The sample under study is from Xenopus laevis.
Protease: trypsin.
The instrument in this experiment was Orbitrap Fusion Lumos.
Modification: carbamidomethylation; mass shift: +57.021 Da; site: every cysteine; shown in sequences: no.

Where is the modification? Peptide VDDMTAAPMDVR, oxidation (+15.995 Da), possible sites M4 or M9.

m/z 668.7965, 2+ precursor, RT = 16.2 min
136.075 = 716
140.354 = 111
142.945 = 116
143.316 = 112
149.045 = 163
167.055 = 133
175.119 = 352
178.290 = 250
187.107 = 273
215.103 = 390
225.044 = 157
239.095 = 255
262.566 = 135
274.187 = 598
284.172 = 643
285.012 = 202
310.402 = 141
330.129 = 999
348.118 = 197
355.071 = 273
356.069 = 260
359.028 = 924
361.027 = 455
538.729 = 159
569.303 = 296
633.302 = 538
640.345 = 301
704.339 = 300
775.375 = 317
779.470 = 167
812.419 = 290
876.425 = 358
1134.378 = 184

site: M9 | peptide: VDDMTAAPM[+15.9949]DVR. The signal assigned to y5 at 633.302, y7 at 775.375 and y8 at 876.425 is compatible with M9 and not with M4.

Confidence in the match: 99%
Assignments: y1 at 175.119, a2 at 187.107, b2 at 215.103, y2 at 274.187, b3 at 330.129, y5-64 at 569.303, y5 at 633.302, y6-64 at 640.345, y6 at 704.339, y7 at 775.375, y8 at 876.425